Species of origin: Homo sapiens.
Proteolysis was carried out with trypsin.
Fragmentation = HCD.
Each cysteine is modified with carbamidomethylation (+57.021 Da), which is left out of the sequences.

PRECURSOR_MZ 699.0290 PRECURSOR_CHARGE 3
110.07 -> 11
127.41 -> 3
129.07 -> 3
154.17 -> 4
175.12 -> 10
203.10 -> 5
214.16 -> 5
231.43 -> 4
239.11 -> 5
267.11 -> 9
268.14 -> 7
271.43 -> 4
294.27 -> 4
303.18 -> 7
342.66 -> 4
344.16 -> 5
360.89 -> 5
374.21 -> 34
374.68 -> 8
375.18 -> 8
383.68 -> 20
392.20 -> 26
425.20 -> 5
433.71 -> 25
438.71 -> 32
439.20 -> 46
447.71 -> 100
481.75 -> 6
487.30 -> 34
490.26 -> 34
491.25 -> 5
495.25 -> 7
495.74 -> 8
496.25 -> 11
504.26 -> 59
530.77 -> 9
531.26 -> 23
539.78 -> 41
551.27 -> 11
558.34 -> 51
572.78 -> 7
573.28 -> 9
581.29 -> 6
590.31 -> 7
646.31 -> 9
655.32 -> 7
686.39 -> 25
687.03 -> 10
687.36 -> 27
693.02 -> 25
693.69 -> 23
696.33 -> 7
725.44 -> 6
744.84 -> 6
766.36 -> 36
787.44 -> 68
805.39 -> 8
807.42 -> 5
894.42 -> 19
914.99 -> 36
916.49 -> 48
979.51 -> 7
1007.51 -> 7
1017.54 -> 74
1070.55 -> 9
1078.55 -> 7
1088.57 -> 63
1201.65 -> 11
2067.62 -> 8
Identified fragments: {"y(1)": 175.12, "y(2)": 303.18, "y(3)": 374.21, "y(4)": 487.30, "y(5)": 558.34, "y(6)": 686.39, "y(7)": 787.44, "y(8)": 916.49, "y(9)": 1017.54, "y(10)": 1088.57, "y(11)": 1201.65, "b(4)": 551.27, "b(6)": 766.36, "b(6) 2+": 383.68, "b(7)": 894.42, "b(7) 2+": 447.71, "b(8)": 1007.51, "b(8) 2+": 504.26, "b(9)": 1078.55, "b(9) 2+": 539.78, "b(10) 2+": 590.31, "y(10)-H2O": 1070.55, "b(2)-NH3": 268.14, "b(3)-NH3 2+": 203.10, "b(6)-H2O 2+": 374.68, "b(7)-H2O 2+": 438.71, "b(7)-NH3 2+": 439.20, "b(8)-H2O 2+": 495.25, "b(8)-NH3 2+": 495.74, "b(9)-H2O 2+": 530.77, "b(9)-NH3 2+": 531.26, "b(10)-H2O 2+": 581.29, "b(11)-NH3 2+": 646.31, "b(12)-H2O 2+": 696.33, "a(8)": 979.51, "precursor-H2O 3+": 693.02, "int HE-CO": 239.11, "int HE": 267.11, "int SQQ": 344.16, "H immonium": 110.07}
ID: QRHESQQLATETQALAQR
Assignment confidence: 0.98
Modified residues: none
Formula: C85H143N31O31
Mass error: +4.1 ppm
Matched intensity: 76%
Backbone bonds with an ion: 13 of 17
Protein match: Tektin-4 (TEKT4, Q8WW24)
Residues whose order the peaks leave open: Q1-E4, S5-Q6